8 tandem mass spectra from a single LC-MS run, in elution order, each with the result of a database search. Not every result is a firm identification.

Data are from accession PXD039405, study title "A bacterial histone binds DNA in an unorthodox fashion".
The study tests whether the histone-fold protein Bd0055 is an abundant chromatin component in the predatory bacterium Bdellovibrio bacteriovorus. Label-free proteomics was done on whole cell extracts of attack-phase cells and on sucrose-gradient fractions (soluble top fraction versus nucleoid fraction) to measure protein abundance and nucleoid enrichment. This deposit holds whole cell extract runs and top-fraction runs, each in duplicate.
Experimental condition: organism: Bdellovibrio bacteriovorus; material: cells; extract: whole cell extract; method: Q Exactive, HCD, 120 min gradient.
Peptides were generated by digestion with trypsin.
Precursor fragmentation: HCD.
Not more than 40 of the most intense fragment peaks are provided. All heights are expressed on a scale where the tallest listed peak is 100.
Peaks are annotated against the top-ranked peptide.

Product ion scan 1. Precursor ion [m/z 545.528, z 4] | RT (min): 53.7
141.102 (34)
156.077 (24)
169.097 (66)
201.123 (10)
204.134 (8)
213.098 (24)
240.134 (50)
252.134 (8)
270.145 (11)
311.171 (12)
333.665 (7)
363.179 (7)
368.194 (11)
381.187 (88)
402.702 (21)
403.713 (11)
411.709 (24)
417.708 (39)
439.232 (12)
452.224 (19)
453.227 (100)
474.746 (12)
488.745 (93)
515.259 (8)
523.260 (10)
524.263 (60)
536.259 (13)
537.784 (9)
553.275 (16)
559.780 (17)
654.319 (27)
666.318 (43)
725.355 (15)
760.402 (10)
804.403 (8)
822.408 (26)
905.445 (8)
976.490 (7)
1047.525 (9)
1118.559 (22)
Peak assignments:
- 156.077: y1
- 213.098: y2
- 381.187: y4
- 452.224: y5
- 553.275: y6
- 654.319: y7
- 725.355: y8
- 363.179: y8++
- 822.408: y9
- 411.709: y9++
- 666.318: b6
- 333.665: b6++
- 417.708: b8++
- 905.445: b9
- 453.227: b9++
- 976.490: b10
- 488.745: b10++
- 1047.525: b11
- 524.263: b11++
- 1118.559: b12
- 559.780: b12++
- 804.403: y9-H2O
- 402.702: y9-H2O++
- 515.259: b11-H2O++
- 141.102: internal AP-CO
- 169.097: internal AP
- 240.134: internal AAP
- 252.134: internal PAT-H2O
- 270.145: internal PAT
- 311.171: internal AAPA
Candidates:
- HAK[Carboxymethyl]EAAPAAAAAPAAPATTAPAGH	moderate

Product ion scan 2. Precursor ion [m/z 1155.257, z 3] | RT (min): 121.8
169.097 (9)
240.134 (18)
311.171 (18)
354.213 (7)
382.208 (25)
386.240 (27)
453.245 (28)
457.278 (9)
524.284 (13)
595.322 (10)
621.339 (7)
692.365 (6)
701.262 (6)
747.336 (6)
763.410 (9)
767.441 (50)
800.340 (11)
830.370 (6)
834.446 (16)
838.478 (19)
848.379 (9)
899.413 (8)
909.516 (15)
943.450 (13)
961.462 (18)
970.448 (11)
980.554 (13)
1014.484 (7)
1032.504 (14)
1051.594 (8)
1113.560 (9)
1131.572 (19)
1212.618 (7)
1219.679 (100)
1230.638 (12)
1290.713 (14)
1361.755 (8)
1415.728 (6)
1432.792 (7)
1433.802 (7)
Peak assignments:
- 386.240: y4
- 457.278: y5
- 767.441: y9
- 838.478: y10
- 909.516: y11
- 980.554: y12
- 1051.594: y13
- 1219.679: y15
- 1290.713: y16
- 1361.755: y17
- 1432.792: y18
- 747.336: b7
- 848.379: b8
- 961.462: b9
- 1032.504: b10
- 1131.572: b11
- 1230.638: b12
- 1415.728: b14
- 830.370: b8-H2O
- 943.450: b9-H2O
- 1014.484: b10-H2O
- 1113.560: b11-H2O
- 169.097: internal AP
- 240.134: internal AAP
- 311.171: internal AAAP
- 382.208: internal PAAAA
- 453.245: internal PAAAAA
- 1433.802: y18 13C
Candidates:
- M[Oxidation]ITGAEQTIAVVNAQEEEVAAAPAAAAAPAAAAPAAK at M+2	strong
- M[Oxidation]ITGAEQTIAVVNAQ[Deamidated]EEEVAAAPAAAAAPAAAAPAAK at M+1	very weak
- M[Oxidation]ITGAEQTIAVVN[Deamidated]AQEEEVAAAPAAAAAPAAAAPAAK at M+1	very weak
A deamidated peptide is hard to tell from a heavier isotope of the unmodified one.
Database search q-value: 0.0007
Order not fixed by the main ion series: M1-Q7, N13-A14, Q15-V19, P23-A24, P29-A32, P34-K37

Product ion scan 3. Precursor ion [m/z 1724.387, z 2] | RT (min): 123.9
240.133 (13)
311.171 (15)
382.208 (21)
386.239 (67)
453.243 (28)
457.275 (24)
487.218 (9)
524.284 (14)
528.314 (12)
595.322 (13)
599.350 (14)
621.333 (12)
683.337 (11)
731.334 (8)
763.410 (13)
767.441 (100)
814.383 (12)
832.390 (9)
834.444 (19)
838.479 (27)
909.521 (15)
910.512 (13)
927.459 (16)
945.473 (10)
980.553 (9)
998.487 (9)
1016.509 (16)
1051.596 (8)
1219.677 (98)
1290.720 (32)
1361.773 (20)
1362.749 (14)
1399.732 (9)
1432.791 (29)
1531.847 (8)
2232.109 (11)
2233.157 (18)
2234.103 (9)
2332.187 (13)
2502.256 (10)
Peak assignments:
- 386.239: y4
- 457.275: y5
- 528.314: y6
- 599.350: y7
- 767.441: y9
- 838.479: y10
- 909.521: y11
- 980.553: y12
- 1051.596: y13
- 1219.677: y15
- 1290.720: y16
- 1361.773: y17
- 1432.791: y18
- 1531.847: y19
- 2232.109: y25
- 731.334: b7
- 832.390: b8
- 945.473: b9
- 1016.509: b10
- 1399.732: b14
- 814.383: b8-H2O
- 927.459: b9-H2O
- 998.487: b10-H2O
- 240.133: internal AAP
- 311.171: internal AAAP
- 382.208: internal PAAAA
- 453.243: internal PAAAAA
Candidates:
- MITGAEQTIAVVNAQEEEVAAAPAAAAAPAAAAPAAK at M+2	strong
- MITGAEQTIAVVNAQ[Deamidated]EEEVAAAPAAAAAPAAAAPAAK at M+1	very weak
- MITGAEQTIAVVN[Deamidated]AQEEEVAAAPAAAAAPAAAAPAAK at M+1	very weak
A deamidated peptide is hard to tell from a heavier isotope of the unmodified one.
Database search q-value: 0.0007
Order not fixed by the main ion series: M1-Q7, N13-A14, Q15-E18, P23-A24, P29-A30, P34-K37

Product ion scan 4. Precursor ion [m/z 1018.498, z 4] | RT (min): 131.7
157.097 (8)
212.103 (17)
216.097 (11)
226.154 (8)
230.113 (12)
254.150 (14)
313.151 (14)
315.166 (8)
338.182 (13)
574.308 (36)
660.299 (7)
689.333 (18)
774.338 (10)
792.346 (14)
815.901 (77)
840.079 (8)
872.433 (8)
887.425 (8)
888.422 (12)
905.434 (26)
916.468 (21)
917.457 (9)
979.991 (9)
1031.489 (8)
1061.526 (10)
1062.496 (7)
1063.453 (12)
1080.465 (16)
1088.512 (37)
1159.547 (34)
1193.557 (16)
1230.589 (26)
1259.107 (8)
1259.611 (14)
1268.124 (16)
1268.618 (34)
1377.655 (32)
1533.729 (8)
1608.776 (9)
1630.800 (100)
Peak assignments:
- 338.182: y2
- 574.308: y4
- 689.333: y5
- 916.468: y7
- 1031.489: y8
- 1088.512: y9
- 1159.547: y10
- 1230.589: y11
- 1377.655: y12
- 1533.729: y14
- 1630.800: y15
- 815.901: y15++
- 872.433: y16++
- 979.991: y18++
- 1061.526: y19++
- 1268.124: y23++
- 888.422: y24+++
- 157.097: b2
- 1080.465: b10
- 1193.557: b11
- 1259.107: y23-H2O++
- 1259.611: y23-NH3++
- 1063.453: b10-NH3
- 212.103: internal PN
- 216.097: internal NT
- 230.113: internal TQ
- 254.150: internal PGV
- 313.151: internal PNT
- 1268.618: y23++ 13C
Candidates:
- GVLDMNETGYLITQPNTTYTNIPGVFAAGDVQDHVYR at M+1	strong
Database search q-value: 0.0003
Order not fixed by the main ion series: G1-V2, L3-Y10, I12-T13, P15-T18, T20-N21, G24-V25, V31-Q32, H34-V35, Y36-R37

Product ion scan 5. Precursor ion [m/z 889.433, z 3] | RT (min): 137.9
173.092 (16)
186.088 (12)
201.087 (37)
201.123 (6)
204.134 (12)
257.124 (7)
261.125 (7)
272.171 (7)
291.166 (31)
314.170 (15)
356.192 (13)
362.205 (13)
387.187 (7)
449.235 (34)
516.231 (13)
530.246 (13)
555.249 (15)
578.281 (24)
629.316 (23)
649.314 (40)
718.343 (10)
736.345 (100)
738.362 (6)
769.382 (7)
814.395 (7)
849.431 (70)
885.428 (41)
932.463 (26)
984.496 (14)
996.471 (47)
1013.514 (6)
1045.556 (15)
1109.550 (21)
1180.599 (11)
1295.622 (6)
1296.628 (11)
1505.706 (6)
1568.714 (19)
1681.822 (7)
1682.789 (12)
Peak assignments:
- 204.134: y2
- 291.166: y3
- 362.205: y4
- 449.235: y5
- 578.281: y6
- 649.314: y7
- 736.345: y8
- 849.431: y9
- 996.471: y10
- 1109.550: y11
- 1180.599: y12
- 1295.622: y13
- 1568.714: y16
- 1681.822: y17
- 201.087: b2
- 314.170: b3
- 530.246: b5
- 629.316: b6
- 814.395: b8
- 885.428: b9
- 984.496: b10
- 718.343: y8-H2O
- 932.463: y10-CH4SO
- 1045.556: y11-CH4SO
- 173.092: a2
- 186.088: internal AN
- 201.123: internal LS
- 257.124: internal ANA
- 261.125: internal LM[Oxidation]
- 356.192: internal VANA
- 387.187: internal TDVA
- 1296.628: y13 13C
Candidates:
- AEITDVANAVLDGTDALM[Oxidation]LSAESASGK at M+1	very strong
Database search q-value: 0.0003
Order not fixed by the main ion series: A1-E2, T4-D5, A7-N8, D12-T14, G26-K27

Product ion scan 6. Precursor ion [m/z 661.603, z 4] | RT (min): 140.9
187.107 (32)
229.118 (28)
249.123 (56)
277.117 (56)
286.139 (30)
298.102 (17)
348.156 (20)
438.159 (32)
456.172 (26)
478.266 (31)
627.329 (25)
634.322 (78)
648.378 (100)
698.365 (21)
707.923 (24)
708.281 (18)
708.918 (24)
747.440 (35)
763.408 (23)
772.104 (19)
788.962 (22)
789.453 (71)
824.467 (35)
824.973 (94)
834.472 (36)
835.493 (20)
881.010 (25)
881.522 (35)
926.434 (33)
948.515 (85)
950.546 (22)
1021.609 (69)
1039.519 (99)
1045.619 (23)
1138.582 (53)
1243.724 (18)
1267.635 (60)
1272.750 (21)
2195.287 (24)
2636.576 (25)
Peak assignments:
- 478.266: y4
- 648.378: y6
- 747.440: y7
- 834.472: y8
- 948.515: y9
- 277.117: b2
- 348.156: b3
- 926.434: b9
- 1039.519: b10
- 1138.582: b11
- 1267.635: b12
- 634.322: b12++
- 249.123: a2
- 187.107: internal VS
- 229.118: internal VE
Candidates:
- FEALAAHDALVEVSGALNSVAVSLMK at M+1	strong
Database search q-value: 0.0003
Order not fixed by the main ion series: F1-E2, L4-A9, V13-L17, A21-V22, S23-K26

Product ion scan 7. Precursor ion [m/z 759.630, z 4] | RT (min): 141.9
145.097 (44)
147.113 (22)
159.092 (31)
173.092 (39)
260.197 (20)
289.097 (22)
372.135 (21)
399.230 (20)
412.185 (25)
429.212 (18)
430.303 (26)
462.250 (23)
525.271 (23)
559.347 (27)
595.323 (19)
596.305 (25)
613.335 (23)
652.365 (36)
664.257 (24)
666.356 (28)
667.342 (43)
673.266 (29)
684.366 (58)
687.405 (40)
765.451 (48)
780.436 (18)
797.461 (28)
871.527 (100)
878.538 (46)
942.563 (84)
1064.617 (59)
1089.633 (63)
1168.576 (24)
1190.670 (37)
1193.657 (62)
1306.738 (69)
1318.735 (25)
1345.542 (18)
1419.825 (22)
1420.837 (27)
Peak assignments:
- 147.113: y1
- 652.365: y5
- 765.451: y6
- 878.538: y7
- 1064.617: y8
- 1193.657: y9
- 1306.738: y10
- 1419.825: y11
- 173.092: b2
- 145.097: a2
- 429.212: internal LEW
- 159.092: immonium W
- 1420.837: y11 13C
Candidates:
- ATN[Deamidated]GDTHLGGDNFDTVILEWLITEFKK	moderate
- ATNGDTHLGGDN[Deamidated]FDTVILEWLITEFKK	very weak

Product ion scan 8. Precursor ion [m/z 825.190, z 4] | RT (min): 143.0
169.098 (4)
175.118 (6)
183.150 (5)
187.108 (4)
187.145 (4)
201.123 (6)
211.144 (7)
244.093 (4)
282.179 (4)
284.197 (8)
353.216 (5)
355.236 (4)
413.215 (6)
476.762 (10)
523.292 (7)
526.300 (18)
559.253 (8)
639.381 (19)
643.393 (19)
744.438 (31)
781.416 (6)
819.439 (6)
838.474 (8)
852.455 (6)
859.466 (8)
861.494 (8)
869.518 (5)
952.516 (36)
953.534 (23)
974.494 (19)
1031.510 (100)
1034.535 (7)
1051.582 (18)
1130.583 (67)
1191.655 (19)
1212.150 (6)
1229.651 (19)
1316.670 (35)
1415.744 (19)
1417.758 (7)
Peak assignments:
- 175.118: y1
- 643.393: y6
- 744.438: y7
- 859.466: y8
- 974.494: y9
- 1031.510: y10
- 1130.583: y11
- 1229.651: y12
- 1316.670: y13
- 1415.744: y14
- 284.197: b3
- 355.236: b4
- 639.381: b7
- 838.474: b9
- 952.516: b10
- 1051.582: b11
- 523.292: b6-NH3
- 1191.655: b13-H2O
- 169.098: internal VS-H2O
- 187.108: internal VS
- 201.123: internal SL
- 244.093: internal GGE
- 413.215: internal NVAQ
Candidates:
- LGLAANVAQNVASLGGEAMLVSVVGDDTGANLLR at M+2	strong
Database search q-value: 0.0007
Order not fixed by the main ion series: L1-L3, A5-V7, A8-Q9, A12-L20, G29-L33